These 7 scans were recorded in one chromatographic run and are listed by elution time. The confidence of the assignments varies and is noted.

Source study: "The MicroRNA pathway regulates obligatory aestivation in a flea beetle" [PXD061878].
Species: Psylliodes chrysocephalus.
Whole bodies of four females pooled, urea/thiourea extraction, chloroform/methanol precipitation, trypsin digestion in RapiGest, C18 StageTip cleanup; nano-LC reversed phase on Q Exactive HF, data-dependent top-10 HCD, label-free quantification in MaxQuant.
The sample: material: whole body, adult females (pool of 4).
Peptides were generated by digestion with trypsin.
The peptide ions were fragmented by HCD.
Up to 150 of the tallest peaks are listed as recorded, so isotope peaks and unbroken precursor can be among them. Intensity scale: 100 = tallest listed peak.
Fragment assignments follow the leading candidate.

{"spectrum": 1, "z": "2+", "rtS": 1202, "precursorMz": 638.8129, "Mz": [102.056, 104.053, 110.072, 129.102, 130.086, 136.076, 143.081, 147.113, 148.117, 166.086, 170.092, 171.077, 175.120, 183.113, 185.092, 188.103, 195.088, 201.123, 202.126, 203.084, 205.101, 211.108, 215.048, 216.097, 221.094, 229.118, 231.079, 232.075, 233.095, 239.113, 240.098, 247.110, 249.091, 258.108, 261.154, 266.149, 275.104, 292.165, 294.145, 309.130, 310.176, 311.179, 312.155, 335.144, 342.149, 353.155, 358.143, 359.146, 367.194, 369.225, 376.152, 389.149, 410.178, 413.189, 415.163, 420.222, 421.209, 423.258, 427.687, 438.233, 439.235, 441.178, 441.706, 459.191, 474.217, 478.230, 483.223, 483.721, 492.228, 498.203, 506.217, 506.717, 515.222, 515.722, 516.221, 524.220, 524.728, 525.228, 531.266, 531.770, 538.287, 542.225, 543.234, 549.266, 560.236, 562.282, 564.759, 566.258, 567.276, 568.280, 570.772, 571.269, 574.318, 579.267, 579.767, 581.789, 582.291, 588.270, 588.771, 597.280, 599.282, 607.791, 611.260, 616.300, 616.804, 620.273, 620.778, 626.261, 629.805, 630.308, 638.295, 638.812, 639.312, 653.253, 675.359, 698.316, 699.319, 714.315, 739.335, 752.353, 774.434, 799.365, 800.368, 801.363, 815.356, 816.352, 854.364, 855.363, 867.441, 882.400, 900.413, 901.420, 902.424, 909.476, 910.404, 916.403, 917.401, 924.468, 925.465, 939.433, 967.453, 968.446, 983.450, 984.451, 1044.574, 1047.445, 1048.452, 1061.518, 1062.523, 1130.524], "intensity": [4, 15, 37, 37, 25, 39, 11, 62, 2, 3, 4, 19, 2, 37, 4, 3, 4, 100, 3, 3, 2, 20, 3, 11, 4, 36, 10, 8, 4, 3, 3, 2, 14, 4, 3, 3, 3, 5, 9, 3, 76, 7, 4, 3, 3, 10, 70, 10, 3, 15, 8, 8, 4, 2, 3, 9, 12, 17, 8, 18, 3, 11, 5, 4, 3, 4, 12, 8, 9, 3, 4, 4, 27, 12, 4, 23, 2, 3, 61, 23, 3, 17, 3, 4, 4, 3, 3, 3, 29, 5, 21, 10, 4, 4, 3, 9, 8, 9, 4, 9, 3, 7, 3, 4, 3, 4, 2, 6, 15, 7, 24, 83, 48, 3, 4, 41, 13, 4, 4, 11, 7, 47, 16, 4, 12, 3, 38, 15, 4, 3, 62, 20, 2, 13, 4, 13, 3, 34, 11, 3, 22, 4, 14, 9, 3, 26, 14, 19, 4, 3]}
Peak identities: y1 +K at 147.113; y2 +Y at 310.176; y3 +I at 423.258; y4 +D at 538.287; y7 +SEL at 867.441; y8 +G at 924.468; y9 +H at 1061.518; y9^2 at 531.266; y10^2 +T at 581.789; b2 +[Carbamidomethyl]-GT at 216.097; b3 +H at 353.155; b4 +G at 410.178; b6 +SE at 626.261; b7 +L at 739.335; b8 +D at 854.364; b8^2 at 427.687; b9 +I at 967.453; b10 +Y at 1130.524; y1-18 at 129.102; y1-17 at 130.086; y2-18 at 292.165; b3-18 at 335.144; a2 at 188.103; parent-18^2 at 629.805; parent^2 at 638.812; immonium E at 102.056; immonium H at 110.072; immonium Y at 136.076; y1 isotope at 148.117; y2 isotope at 311.179; y9^2 isotope at 531.770; y10^2 isotope at 582.291; parent-18^2 isotope at 630.308; parent^2 isotope at 639.312; b8 isotope at 855.363; y8 isotope at 925.465; y9 isotope at 1062.523
ID: [Carbamidomethyl]-GTHGSELDIYK (confidence 40%)

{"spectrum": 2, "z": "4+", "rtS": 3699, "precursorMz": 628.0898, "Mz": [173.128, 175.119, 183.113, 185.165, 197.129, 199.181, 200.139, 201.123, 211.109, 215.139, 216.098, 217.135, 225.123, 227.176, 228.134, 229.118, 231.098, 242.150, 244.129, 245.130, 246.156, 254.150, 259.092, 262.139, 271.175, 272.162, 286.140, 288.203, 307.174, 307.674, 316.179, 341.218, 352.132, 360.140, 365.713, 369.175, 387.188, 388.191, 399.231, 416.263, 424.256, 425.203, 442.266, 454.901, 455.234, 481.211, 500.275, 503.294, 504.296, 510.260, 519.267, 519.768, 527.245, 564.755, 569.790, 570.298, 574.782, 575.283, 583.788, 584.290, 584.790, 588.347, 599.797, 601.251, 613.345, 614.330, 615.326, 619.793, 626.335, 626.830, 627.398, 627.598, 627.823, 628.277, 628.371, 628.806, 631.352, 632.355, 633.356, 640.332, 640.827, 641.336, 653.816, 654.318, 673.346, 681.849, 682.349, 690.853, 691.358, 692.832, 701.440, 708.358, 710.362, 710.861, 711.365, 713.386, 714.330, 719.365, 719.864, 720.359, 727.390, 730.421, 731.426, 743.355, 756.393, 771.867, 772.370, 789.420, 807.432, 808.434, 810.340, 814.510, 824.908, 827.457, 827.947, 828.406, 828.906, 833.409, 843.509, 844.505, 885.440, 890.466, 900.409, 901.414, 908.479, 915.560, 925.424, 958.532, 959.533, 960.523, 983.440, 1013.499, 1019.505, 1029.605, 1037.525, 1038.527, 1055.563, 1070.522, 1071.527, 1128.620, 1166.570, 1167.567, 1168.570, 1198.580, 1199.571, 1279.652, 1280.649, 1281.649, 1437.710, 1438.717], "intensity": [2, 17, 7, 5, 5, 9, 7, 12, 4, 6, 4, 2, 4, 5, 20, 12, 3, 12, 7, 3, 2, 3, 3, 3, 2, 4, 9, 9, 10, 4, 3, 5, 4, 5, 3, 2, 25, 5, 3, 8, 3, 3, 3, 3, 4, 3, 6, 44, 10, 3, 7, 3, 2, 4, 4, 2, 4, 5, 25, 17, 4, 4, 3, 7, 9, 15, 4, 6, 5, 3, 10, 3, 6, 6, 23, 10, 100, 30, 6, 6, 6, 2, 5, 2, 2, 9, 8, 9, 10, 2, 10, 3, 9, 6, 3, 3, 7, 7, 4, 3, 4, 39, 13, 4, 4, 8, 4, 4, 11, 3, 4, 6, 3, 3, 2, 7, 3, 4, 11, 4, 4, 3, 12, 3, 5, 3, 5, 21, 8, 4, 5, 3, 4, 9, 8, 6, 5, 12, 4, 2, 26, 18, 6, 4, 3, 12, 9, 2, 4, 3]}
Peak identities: y1 +R at 175.119; y2 +I at 288.203; y3 +Q at 416.263; y4 +S at 503.294; y5 +Q at 631.352; y5^2 at 316.179; y6 +V at 730.421; y6^2 at 365.713; y7 +L at 843.509; y8 +D at 958.532; y20^3 at 756.393; b2 +LQ at 242.150; b3 +V at 341.218; b7 at 807.432; b8 +T at 908.479; b9 +E at 1037.525; b9^2 at 519.267; b10 +E at 1166.570; b10^2 at 583.788; b11 +I at 1279.652; b11^2 at 640.332; b12^2 +T at 690.853; b13 +G at 1437.710; b13^2 at 719.365; y2-17 at 271.175; y3-17 at 399.231; y5-18 at 613.345; y5-17 at 614.330; y5-18^2 at 307.174; y6-17 at 713.386; b2-17 at 225.123; b7-18 at 789.420; b8-18 at 890.466; b9-18 at 1019.505; b9-18^2 at 510.260; b10-18^2 at 574.782; b12-18^2 at 681.849; b13-18^2 at 710.362; b15-17^2 at 824.908; internal TV-28 at 173.128; internal TV-18 at 183.113; internal IT-18 at 197.129; internal QV-28 at 200.139; internal TV at 201.123; internal VE-18 at 211.109; internal IT at 215.139; internal QS at 216.098; internal QV at 228.134; internal VE at 229.118; internal TE at 231.098; internal ITG-18 at 254.150; internal EE at 259.092; internal ITG at 272.162; internal GID at 286.140; internal TEE at 360.140; internal TGID at 387.188; y5-18^2 isotope at 307.674; internal TGID isotope at 388.191; y4 isotope at 504.296; b9^2 isotope at 519.768; b10-18^2 isotope at 575.283; b10^2 isotope at 584.290; b10^2 2nd isotope at 584.790; y5 isotope at 632.355; y5 2nd isotope at 633.356; b12-18^2 isotope at 682.349; b12^2 isotope at 691.358; b13-18^2 isotope at 710.861; b13-18^2 2nd isotope at 711.365; b13^2 isotope at 719.864; y6 isotope at 731.426; b7 isotope at 808.434; y7 isotope at 844.505; y8 isotope at 959.533; b9 isotope at 1038.527; b10 isotope at 1167.567; b10 2nd isotope at 1168.570; b11 isotope at 1280.649; b11 2nd isotope at 1281.649; b13 isotope at 1438.717
ID: LQVEHTVTEEITGIDLVQSQIR as its M+1 isotope (confidence 99%)

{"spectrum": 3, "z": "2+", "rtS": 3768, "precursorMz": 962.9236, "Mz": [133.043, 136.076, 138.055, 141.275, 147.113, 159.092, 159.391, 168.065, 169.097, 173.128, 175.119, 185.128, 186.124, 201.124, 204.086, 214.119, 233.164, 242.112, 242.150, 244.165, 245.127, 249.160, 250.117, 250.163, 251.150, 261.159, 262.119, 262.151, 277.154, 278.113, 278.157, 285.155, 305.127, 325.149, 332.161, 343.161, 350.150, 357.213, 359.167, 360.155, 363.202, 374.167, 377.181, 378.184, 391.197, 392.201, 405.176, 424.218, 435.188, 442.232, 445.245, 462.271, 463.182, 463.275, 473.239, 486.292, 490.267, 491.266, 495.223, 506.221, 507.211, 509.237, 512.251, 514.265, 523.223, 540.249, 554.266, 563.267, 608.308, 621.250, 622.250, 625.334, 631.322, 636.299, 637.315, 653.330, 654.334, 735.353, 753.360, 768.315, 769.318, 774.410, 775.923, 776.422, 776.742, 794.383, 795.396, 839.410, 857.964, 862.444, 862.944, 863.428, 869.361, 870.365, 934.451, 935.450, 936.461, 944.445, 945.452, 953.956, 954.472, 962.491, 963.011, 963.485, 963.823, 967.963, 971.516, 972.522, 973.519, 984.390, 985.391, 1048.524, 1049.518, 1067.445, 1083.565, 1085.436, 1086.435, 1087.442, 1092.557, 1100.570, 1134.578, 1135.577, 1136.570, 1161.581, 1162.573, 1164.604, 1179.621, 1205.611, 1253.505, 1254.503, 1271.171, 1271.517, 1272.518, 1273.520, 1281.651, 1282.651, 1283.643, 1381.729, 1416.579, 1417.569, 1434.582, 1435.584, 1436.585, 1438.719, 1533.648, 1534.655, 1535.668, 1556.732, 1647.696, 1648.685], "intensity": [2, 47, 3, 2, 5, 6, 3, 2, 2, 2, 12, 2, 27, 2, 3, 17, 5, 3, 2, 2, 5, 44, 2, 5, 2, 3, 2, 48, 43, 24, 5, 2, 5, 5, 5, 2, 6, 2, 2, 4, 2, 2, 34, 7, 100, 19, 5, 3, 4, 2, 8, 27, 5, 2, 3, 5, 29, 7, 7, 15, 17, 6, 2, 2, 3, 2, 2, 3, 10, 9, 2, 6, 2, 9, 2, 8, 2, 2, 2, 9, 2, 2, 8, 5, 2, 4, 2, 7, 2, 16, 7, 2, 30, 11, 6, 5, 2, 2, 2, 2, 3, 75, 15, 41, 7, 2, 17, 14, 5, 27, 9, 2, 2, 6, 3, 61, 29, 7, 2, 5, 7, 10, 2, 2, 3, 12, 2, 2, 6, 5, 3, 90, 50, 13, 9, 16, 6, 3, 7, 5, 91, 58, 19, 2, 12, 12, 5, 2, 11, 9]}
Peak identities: y1 +R at 175.119; y2 +S at 262.151; y3 +D at 377.181; y4 +E at 506.221; y5 +D at 621.250; y6 +F at 768.315; y7 +T at 869.361; y7^2 at 435.188; y8 +D at 984.390; y9 +T at 1085.436; y10 +W at 1271.517; y11 +Y at 1434.582; y12 +V at 1533.648; y13 +N at 1647.696; b2 +LY at 277.154; b3 +N at 391.197; b4 +V at 490.267; b5 +Y at 653.330; b6 +W at 839.410; y2-17 at 245.127; y3-18 at 359.167; y3-17 at 360.155; y10-18 at 1253.505; y11-18 at 1416.579; b3-17 at 374.167; b4-17 at 473.239; b5-17 at 636.299; a2 at 249.160; a3 at 363.202; a4 at 462.271; a5 at 625.334; internal NV-28 at 186.124; internal NV at 214.119; internal YN-28 at 250.117; internal YN at 278.113; internal YW at 350.150; internal YNVY at 540.249; immonium Y at 136.076; immonium W at 159.092; a2 isotope at 250.163; b2 isotope at 278.157; y3 isotope at 378.184; b3 isotope at 392.201; a4 isotope at 463.275; b4 isotope at 491.266; y5 isotope at 622.250; b5 isotope at 654.334; y6 isotope at 769.318; y7 isotope at 870.365; y8 isotope at 985.391; y9 isotope at 1086.435; y9 2nd isotope at 1087.442; y10-18 isotope at 1254.503; y10 isotope at 1272.518; y10 2nd isotope at 1273.520; y11 isotope at 1435.584; y11 2nd isotope at 1436.585; y12 isotope at 1534.655; y12 2nd isotope at 1535.668; y13 isotope at 1648.685
ID: LYNVYWTDTFDEDSR as its M+1 isotope (confidence 99%)

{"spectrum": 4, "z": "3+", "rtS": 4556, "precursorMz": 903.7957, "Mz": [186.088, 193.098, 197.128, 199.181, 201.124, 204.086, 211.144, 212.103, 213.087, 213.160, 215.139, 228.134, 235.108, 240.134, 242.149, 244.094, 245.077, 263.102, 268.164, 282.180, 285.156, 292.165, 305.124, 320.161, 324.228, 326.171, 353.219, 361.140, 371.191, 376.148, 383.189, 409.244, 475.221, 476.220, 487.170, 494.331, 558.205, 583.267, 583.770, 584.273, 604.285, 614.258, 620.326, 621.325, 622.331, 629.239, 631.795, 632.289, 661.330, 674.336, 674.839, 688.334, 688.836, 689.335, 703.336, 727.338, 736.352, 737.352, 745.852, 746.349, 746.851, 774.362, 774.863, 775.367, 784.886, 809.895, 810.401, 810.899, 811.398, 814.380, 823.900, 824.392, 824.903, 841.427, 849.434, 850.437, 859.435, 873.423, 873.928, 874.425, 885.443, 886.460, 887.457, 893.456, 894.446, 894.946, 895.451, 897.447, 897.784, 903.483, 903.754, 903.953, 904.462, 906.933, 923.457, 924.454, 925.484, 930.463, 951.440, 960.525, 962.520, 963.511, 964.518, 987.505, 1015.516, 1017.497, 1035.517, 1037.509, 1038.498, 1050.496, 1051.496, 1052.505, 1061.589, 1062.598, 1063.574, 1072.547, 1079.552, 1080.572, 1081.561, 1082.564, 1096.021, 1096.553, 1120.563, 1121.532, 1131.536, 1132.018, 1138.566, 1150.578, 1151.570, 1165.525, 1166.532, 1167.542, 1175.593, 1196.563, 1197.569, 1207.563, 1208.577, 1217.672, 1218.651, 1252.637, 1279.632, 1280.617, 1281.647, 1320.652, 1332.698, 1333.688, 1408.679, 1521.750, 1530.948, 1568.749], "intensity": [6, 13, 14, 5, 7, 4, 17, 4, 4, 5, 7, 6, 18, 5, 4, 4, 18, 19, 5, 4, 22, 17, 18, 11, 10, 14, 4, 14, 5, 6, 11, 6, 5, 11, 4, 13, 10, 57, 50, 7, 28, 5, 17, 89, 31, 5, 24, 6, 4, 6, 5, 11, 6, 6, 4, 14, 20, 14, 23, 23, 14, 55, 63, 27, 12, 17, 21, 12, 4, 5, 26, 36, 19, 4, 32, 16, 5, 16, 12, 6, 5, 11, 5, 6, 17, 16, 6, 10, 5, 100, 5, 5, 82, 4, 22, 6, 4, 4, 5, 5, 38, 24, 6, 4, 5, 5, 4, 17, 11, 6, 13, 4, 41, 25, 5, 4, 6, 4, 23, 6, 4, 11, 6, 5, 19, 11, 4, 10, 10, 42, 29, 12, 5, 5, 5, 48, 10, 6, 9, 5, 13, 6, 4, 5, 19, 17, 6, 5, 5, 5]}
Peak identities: y3 +YVK at 409.244; y5 +PD at 621.325; y6 +D at 736.352; y7 +I at 849.434; y8 +L at 962.520; y9 +V at 1061.589; y11 +GV at 1217.672; y12 +D at 1332.698; b2 +DF at 263.102; b5 +VDH at 614.258; b6 +I at 727.338; b7 +S at 814.380; b8 +H at 951.440; b8^2 at 476.220; b9 +V at 1050.496; b10 +D at 1165.525; b10^2 at 583.267; b11^2 +P at 631.795; b12^2 +I at 688.334; b13^2 +D at 745.852; b14^2 +G at 774.362; b15^2 +V at 823.900; b16^2 +V at 873.423; a2 at 235.108; parent-17^3 at 897.447; internal IS at 201.124; internal PI at 211.144; internal DP at 213.087; internal VL at 213.160; internal DPI at 326.171; internal DGVV at 371.191; internal PDY at 376.148; internal PDYV at 475.221; b10^2 isotope at 583.770; b10^2 2nd isotope at 584.273; y5 isotope at 622.331; b12^2 isotope at 688.836; b12^2 2nd isotope at 689.335; y6 isotope at 737.352; b13^2 isotope at 746.349; b13^2 2nd isotope at 746.851; b14^2 isotope at 774.863; b14^2 2nd isotope at 775.367; y7 isotope at 850.437; b16^2 isotope at 873.928; b16^2 2nd isotope at 874.425; parent-17^3 isotope at 897.784; b9 isotope at 1051.496; b9 2nd isotope at 1052.505; y9 isotope at 1062.598; b10 isotope at 1166.532; b10 2nd isotope at 1167.542
ID: DFVDHISHVDPIDGVVLIDPDYVK as its M+2 isotope (confidence 99%)

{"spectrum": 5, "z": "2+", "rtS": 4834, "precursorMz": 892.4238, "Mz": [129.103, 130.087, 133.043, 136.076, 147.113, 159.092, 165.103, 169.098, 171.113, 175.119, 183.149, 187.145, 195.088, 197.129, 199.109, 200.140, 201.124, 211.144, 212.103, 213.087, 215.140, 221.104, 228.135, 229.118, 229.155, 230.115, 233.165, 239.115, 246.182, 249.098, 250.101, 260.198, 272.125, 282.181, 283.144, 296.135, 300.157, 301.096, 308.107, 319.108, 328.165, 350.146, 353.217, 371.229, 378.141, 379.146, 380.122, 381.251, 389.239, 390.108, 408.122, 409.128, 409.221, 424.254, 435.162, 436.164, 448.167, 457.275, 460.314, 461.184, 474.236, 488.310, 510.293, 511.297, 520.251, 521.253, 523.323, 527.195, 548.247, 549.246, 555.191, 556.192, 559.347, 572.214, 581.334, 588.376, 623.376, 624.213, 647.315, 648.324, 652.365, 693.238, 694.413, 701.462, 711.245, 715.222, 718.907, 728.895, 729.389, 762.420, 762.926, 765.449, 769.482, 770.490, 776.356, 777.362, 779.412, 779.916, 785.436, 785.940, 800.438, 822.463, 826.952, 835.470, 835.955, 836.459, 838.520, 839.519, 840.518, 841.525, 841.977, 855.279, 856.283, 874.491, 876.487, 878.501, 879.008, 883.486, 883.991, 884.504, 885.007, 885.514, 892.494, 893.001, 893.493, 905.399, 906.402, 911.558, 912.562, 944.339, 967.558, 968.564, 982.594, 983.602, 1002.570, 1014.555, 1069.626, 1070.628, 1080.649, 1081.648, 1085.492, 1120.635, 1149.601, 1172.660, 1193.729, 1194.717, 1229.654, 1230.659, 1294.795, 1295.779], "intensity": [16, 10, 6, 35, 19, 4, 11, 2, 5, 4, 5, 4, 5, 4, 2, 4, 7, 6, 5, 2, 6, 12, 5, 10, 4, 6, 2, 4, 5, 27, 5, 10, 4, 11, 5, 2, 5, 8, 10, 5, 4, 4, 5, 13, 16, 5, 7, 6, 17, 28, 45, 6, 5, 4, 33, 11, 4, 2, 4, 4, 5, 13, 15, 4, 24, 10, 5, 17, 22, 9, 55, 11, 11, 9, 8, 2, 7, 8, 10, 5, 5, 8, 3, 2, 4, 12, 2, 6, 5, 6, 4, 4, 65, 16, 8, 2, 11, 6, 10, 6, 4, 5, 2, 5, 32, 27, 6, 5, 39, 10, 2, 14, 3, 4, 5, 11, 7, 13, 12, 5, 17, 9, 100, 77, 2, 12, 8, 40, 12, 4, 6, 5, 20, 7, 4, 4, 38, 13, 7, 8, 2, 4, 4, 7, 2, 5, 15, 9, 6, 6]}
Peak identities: y1 +K at 147.113; y2 +I at 260.198; y3 +E at 389.239; y4 +V at 488.310; y5 +A at 559.347; y7 +PL at 769.482; y8 +A at 840.518; y9 +A at 911.558; y10 +A at 982.594; y11 +S at 1069.626; y12 +C[Carbamidomethyl] at 1229.654; b3 +C[Pyro-carbamidomethyl]TY at 408.122; b4 +F at 555.191; b5 +C[Carbamidomethyl] at 715.222; y1-18 at 129.103; y1-17 at 130.087; y3-18 at 371.229; b3-18 at 390.108; b7-18 at 855.279; a4 at 527.195; internal AP at 169.098; internal AV at 171.113; internal PL-28 at 183.149; internal VE-28 at 201.124; internal PL at 211.144; internal SAA-18 at 212.103; internal VE at 229.118; internal SAA at 230.115; internal APL at 282.181; internal AVE at 300.157; internal C[Carbamidomethyl]SA-18 at 301.096; internal FC[Carbamidomethyl] at 308.107; internal C[Carbamidomethyl]SA at 319.108; internal AAPL at 353.217; internal PLAV at 381.251; internal PLAVE at 510.293; internal TYFC[Carbamidomethyl] at 572.214; internal PLAVEI at 623.376; immonium C(cam) at 133.043; immonium Y at 136.076; b3 isotope at 409.128; internal PLAVE isotope at 511.297; b4 isotope at 556.192; y7 isotope at 770.490; y8 isotope at 841.525; b7-18 isotope at 856.283; y9 isotope at 912.562; y10 isotope at 983.602; y11 isotope at 1070.628; y12 isotope at 1230.659
ID: C[Pyro-carbamidomethyl]TYFC[Carbamidomethyl]SAAAPLAVEIK (confidence 70%)

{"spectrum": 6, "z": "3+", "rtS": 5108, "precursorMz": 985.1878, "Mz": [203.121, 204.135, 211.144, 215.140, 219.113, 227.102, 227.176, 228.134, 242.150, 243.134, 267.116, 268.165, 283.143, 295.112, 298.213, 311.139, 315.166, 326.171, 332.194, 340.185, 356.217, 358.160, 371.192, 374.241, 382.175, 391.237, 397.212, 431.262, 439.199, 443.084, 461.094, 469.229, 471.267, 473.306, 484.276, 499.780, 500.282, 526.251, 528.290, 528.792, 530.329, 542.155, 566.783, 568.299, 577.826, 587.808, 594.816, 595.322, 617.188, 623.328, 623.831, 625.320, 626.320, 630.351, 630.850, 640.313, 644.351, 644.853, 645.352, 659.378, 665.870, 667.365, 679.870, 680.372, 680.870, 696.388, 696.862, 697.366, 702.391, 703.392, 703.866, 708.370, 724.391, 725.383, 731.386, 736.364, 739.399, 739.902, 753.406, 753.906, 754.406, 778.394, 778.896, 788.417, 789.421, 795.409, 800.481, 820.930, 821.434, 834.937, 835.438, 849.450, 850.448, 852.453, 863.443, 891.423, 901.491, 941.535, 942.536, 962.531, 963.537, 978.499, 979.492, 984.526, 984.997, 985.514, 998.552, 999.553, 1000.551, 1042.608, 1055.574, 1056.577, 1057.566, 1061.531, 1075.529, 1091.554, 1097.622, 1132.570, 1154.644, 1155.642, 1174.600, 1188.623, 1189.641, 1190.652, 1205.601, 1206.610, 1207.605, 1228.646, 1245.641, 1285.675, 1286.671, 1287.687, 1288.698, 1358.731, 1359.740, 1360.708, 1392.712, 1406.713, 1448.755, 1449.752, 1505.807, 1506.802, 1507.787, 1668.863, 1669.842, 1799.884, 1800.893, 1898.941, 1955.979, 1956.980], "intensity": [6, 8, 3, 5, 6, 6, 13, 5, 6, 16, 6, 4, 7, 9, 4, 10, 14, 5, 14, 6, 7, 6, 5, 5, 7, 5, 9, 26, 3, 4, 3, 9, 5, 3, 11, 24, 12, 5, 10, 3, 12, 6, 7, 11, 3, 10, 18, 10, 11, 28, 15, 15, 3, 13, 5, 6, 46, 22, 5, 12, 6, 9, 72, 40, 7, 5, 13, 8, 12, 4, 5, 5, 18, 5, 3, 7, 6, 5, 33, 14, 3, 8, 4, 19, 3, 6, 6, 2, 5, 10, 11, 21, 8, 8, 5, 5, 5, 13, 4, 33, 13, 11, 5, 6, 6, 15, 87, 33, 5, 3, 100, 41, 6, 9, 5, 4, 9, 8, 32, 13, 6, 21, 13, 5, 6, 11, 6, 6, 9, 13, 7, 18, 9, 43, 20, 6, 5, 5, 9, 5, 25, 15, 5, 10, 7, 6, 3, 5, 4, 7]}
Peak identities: none
ID: unidentified

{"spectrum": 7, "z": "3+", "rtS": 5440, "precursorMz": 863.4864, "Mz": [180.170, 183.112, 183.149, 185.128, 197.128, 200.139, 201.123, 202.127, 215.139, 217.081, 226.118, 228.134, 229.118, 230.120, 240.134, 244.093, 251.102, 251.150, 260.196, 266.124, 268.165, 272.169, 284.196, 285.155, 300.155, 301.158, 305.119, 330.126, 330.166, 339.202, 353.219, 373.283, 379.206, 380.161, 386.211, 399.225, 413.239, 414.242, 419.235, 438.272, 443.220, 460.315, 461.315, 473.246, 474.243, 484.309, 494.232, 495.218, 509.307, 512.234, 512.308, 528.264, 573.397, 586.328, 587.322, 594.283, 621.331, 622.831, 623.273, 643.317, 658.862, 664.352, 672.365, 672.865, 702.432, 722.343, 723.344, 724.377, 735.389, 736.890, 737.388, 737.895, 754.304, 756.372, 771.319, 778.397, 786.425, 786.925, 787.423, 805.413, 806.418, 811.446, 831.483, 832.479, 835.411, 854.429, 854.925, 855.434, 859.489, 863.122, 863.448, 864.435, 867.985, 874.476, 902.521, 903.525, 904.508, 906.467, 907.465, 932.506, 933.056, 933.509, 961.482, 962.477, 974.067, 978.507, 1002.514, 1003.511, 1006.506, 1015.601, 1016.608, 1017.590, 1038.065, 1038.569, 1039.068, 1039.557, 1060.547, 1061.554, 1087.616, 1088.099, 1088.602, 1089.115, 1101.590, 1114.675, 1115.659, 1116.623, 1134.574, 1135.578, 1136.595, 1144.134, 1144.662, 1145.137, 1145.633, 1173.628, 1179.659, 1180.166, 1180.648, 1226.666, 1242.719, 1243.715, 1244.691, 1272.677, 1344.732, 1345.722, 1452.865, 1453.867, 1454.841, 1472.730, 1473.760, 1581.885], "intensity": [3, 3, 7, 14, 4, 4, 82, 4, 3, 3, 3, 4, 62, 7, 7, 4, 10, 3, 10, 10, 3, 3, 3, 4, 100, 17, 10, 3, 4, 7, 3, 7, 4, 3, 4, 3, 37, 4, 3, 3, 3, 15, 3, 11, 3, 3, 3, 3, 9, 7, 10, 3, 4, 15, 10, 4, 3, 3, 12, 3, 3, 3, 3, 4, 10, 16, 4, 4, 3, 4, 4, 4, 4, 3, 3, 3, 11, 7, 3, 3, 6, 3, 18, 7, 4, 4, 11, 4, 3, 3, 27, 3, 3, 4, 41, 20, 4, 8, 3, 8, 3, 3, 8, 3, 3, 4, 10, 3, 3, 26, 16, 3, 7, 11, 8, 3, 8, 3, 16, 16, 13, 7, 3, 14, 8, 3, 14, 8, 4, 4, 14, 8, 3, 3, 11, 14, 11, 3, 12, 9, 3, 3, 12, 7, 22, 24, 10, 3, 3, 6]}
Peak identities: y2 +LK at 260.196; y3 +L at 373.283; y4 +S at 460.315; y5 +I at 573.397; y6 +E at 702.432; y7 +E at 831.483; y8 +A at 902.521; y9 +L at 1015.601; y10 +V at 1114.675; y11 +Q at 1242.719; y13 +PI at 1452.865; y15^2 +HQ at 859.489; y18^2 +EDL at 1038.065; y19^2 +V at 1087.616; y20^2 +L at 1144.134; y21^2 +A at 1179.659; b2 +DI at 229.118; b3 +A at 300.155; b4 +L at 413.239; b5 +V at 512.308; b7 +ED at 756.372; b9 +LH at 1006.506; b10 +Q at 1134.574; b12 +PI at 1344.732; b12^2 at 672.865; b13^2 +Q at 736.890; b14^2 +V at 786.425; b12-17^2 at 664.352; a2 at 201.123; a5 at 484.309; internal IA at 185.128; internal QV-28 at 200.139; internal QP at 226.118; internal QV at 228.134; internal LH at 251.150; internal HQ at 266.124; internal ALV at 284.196; internal AEE at 330.126; internal EIS at 330.166; internal QPI at 339.202; internal LHQ at 379.206; internal PIQV at 438.272; internal DLHQ at 494.232; internal EDLH at 495.218; a2 isotope at 202.127; b2 isotope at 230.120; b3 isotope at 301.158; b4 isotope at 414.242; y4 isotope at 461.315; b13^2 isotope at 737.388; b13^2 2nd isotope at 737.895; b14^2 isotope at 786.925; b14^2 2nd isotope at 787.423; y7 isotope at 832.479; y8 isotope at 903.525; y9 isotope at 1016.608; y18^2 isotope at 1038.569; y18^2 2nd isotope at 1039.068; b10 isotope at 1135.578; y21^2 isotope at 1180.166; y11 isotope at 1243.715; y13 isotope at 1453.867
ID: DIALVEDLHQPIQVLAEEISLLK as its M+2 isotope (confidence 99%)